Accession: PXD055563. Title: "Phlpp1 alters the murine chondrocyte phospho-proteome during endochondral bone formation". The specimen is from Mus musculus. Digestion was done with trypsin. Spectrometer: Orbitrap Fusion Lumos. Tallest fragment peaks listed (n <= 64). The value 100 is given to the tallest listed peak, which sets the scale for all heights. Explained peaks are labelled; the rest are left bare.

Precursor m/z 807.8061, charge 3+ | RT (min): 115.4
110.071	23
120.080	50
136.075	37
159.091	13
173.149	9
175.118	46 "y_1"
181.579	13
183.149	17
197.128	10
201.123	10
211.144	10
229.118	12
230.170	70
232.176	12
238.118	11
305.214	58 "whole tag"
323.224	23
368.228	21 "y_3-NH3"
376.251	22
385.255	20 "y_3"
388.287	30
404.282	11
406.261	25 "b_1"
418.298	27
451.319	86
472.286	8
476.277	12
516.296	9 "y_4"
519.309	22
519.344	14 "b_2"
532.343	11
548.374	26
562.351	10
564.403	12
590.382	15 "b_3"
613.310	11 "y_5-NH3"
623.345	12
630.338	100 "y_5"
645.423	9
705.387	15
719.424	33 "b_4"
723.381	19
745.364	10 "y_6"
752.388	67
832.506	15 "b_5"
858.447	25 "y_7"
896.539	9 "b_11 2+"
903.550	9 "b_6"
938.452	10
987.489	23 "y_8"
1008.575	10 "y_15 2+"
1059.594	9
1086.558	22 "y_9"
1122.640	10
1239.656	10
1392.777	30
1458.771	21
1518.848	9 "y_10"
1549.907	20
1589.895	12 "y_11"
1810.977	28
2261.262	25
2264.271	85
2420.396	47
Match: (tmtpro)-TLAEIAK(tmtpro)VELDNMPLR
Estimated confidence: secure
Modified residues: a TMTpro tag on the N-terminus and a TMTpro tag on K7
Calculated monoisotopic mass: 2420.3958 Da
Intensity explained: 33%
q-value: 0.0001
Organism: Mus musculus
Neutral mass: 2420.396 Da
Stretches of unproven order: P14-L15